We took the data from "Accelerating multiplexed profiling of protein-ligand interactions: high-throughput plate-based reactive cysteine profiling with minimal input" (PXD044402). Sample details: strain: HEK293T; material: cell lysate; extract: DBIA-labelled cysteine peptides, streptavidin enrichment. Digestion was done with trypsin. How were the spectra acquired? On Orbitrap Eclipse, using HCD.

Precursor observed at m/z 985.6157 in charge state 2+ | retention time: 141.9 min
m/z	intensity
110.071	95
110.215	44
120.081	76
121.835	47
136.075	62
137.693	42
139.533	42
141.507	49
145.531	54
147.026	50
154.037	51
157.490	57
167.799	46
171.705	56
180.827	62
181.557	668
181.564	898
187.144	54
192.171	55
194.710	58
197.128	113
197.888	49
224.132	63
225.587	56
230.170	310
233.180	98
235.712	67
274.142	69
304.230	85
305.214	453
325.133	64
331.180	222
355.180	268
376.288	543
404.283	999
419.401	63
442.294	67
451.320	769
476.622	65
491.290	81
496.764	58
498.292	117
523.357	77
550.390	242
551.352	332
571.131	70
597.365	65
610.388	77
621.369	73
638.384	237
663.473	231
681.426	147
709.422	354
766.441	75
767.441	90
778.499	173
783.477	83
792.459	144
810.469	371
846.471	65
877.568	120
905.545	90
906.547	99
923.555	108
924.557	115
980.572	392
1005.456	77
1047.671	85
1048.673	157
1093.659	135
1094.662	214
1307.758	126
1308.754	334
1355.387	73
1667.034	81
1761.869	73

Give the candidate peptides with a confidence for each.
[+304.2071]-VFSATLGLVDIVK[+304.2071], very high, 99%

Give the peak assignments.
120.081 imm. F, 305.214 cleaved tag, 376.288 a1, 404.283 b1, 451.320 y1, 523.357 a2, 550.390 y2, 551.352 b2, 610.388 a3, 638.384 b3, 663.473 y3, 681.426 a4, 709.422 b4, 778.499 y4, 792.459 b5-H2O, 810.469 b5, 877.568 y5, 905.545 b6-H2O, 906.547 b6-H2O 13C, 923.555 b6, 924.557 b6 13C, 980.572 b7, 1047.671 y7, 1093.659 b8, 1307.758 b10

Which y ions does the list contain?
y1, y2, y3, y4, y5 and y7.